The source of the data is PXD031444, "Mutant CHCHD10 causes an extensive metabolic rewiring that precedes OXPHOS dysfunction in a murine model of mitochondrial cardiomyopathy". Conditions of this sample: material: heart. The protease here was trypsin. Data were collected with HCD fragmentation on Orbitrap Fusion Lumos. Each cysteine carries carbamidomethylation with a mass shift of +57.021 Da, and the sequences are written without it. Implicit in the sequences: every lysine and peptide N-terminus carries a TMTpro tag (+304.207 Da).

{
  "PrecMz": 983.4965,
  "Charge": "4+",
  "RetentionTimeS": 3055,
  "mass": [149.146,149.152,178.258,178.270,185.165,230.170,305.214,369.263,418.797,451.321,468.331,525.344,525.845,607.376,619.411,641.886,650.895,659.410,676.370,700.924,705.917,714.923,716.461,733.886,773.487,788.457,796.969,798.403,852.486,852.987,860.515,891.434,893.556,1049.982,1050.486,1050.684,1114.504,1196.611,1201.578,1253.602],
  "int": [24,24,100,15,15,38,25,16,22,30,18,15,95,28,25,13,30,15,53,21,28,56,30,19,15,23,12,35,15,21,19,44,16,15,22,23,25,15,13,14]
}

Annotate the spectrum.
451.321  y1
619.411  y3
716.461  y4
773.487  y5
860.515  y6
676.370  y10++
733.886  y11++
798.403  y12++
891.434  y14++
1049.982  y17++
1114.504  y18++
369.263  b1++
418.797  b2++
468.331  b3++
1050.684  b4
525.845  b4++
607.376  b5++
650.895  b6++
714.923  b7++
788.457  b8++
852.486  b9++
641.886  b6-H2O++
705.917  b7-H2O++
305.214  cleaved tag
852.987  b9++ iso1
1050.486  y17++ iso1

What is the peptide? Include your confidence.
KVVDYSQFQESDDADEDYGRDSGPPAK - confident

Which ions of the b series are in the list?
b1, b2, b3, b4, b5, b6, b7, b8 and b9.